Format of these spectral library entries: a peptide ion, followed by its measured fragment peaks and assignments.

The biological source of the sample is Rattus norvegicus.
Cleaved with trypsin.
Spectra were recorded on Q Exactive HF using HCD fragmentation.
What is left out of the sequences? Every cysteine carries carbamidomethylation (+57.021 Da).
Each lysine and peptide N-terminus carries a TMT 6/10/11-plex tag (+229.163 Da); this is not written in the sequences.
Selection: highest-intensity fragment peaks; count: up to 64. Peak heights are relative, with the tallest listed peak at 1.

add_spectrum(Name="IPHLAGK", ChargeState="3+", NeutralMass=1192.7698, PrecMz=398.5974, peak_list=[(101.0714,0.02),(110.0717,0.62,"immonium H"),(120.0810,0.04),(157.1343,0.07,"LA-28 internal"),(158.0924,0.02),(173.1482,0.02),(175.1193,0.12),(175.1566,0.02),(185.0923,0.03),(185.1287,0.03,"LA internal"),(185.6546,0.06),(199.1802,0.04),(199.6517,0.02),(207.1248,0.04,"PH-28 internal"),(213.0869,0.05),(214.1655,0.15),(217.1249,0.03),(217.1455,0.02),(218.1294,0.04),(220.6569,0.04),(227.1756,0.02),(229.1673,0.02),(230.1705,0.36,"intact tag"),(235.1198,0.04,"PH internal"),(248.1812,0.05),(249.6838,0.06),(255.1088,0.02),(267.1914,0.08),(272.1350,0.05),(275.1891,0.48),(285.6760,0.20),(289.1877,0.48,"b3^2"),(299.1921,0.03),(315.2595,0.08,"a1"),(316.2199,0.02),(319.2158,0.04),(328.2216,0.02),(331.7319,0.03),(342.2545,0.02),(343.2546,0.69,"b1"),(345.7282,0.05,"b4^2"),(376.2762,0.12,"y1"),(385.2194,0.03),(396.3172,0.04),(402.2458,0.30),(414.2941,0.02),(420.7499,0.02),(426.2688,0.02,"y6^2"),(432.2915,0.02),(433.2980,0.50,"y2"),(440.3075,0.33,"b2"),(454.2610,0.03),(503.3311,0.03),(504.3347,1.00,"y3"),(513.3571,0.03),(515.3301,0.23),(549.3705,0.08,"a3"),(569.3437,0.04),(570.3459,0.44),(577.3663,0.45,"b3"),(617.4191,0.22,"y4"),(628.4143,0.07),(683.4320,0.08),(743.4496,0.04)])
Certainty: 99%

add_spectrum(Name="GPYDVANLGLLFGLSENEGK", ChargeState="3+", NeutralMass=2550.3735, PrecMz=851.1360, peak_list=[(118.1799,0.05),(120.0812,0.13,"immonium F"),(176.1605,0.05),(230.1706,0.64,"intact tag"),(304.2990,0.08),(315.2603,0.21),(343.2547,0.69),(376.2762,0.51,"y1"),(381.2075,0.04),(416.7275,0.06),(433.2979,0.24,"y2"),(462.3329,0.09),(473.3309,0.12),(473.7501,0.06),(475.3454,0.93),(490.3242,0.74),(530.2899,0.13),(550.2874,0.06),(558.7975,0.37),(562.3454,0.08,"y3"),(590.3741,0.17),(609.3965,0.18),(615.3441,0.16),(637.3929,0.82),(662.3381,0.08,"b4"),(671.8842,0.05),(676.3868,0.18,"y4"),(753.4349,0.23),(761.4079,0.08,"b5"),(786.4593,0.14),(787.4518,0.06),(805.4177,0.15,"y5"),(832.4397,0.12,"b6"),(833.5208,0.13),(834.5172,0.19),(841.5120,0.07),(866.5198,0.12),(867.5275,0.15),(892.4568,0.25,"y6"),(946.4842,0.15,"b7"),(946.6303,0.05),(947.6307,0.13),(948.5989,0.06),(966.5899,0.06),(1005.5413,0.07,"y7"),(1059.5770,0.05,"b8"),(1062.6370,0.56),(1063.6454,1.00),(1110.6616,0.06),(1116.5864,0.20,"b9"),(1117.6046,0.12),(1209.6647,0.22),(1210.7085,0.39),(1224.6898,0.15),(1225.6903,0.49),(1229.6851,0.12,"b10"),(1324.7810,0.09),(1342.7540,0.06,"b11"),(1343.7679,0.06,"b11 iso1"),(1356.7906,0.09),(1357.7812,0.39),(1470.8723,0.11),(1541.9254,0.15),(1542.9061,0.33)])
Certainty: 99%

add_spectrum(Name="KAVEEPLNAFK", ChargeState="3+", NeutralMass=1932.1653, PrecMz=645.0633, peak_list=[(173.1507,0.07),(176.1601,0.09),(183.1499,0.12),(230.1708,1.00,"intact tag"),(304.2968,0.15),(315.2597,0.09),(329.7384,0.08,"b2^2"),(343.2563,0.15),(344.2152,0.09),(365.2760,0.09),(376.2761,0.79,"y1"),(379.2697,0.12,"b3^2"),(402.2126,0.29),(418.2876,0.09),(429.7977,0.07),(443.7912,0.39,"b4^2"),(459.2405,0.44),(468.8008,0.10),(469.8024,0.11),(489.3613,0.17),(494.3154,0.27),(508.3156,0.65,"b5^2"),(509.2760,0.07),(515.3027,0.87,"y7-18^2"),(523.3449,0.53,"y2"),(556.8418,0.48,"b6^2"),(572.3265,0.14),(594.3817,0.29,"y3"),(599.3904,0.09),(599.8840,0.09),(602.4457,0.08),(613.3812,0.35,"b7^2"),(616.4036,0.14),(635.8882,0.23),(636.3978,0.14),(638.7186,0.07),(639.0583,0.10,"prec-18^3"),(639.3927,0.29,"prec-17^3"),(658.4686,0.09,"b2"),(670.4102,0.24,"b8^2"),(686.3732,0.14),(705.9241,0.16,"b9^2"),(708.4271,0.54,"y4"),(716.4849,0.14),(757.5372,0.08,"b3"),(773.4404,0.70),(799.4536,0.20),(821.5067,0.11,"y5"),(829.5724,0.20),(886.5798,0.11,"b4"),(887.0101,0.09),(887.5267,0.11),(888.5273,0.28),(890.0357,0.24),(912.5389,0.16),(915.6172,0.09),(918.5635,0.31,"y6"),(944.5942,0.08),(945.4889,0.15),(1015.6187,0.26,"b5"),(1047.5973,0.08,"y7"),(1058.6183,0.11),(1129.6627,0.08),(1130.6644,0.55)])
Certainty: 99%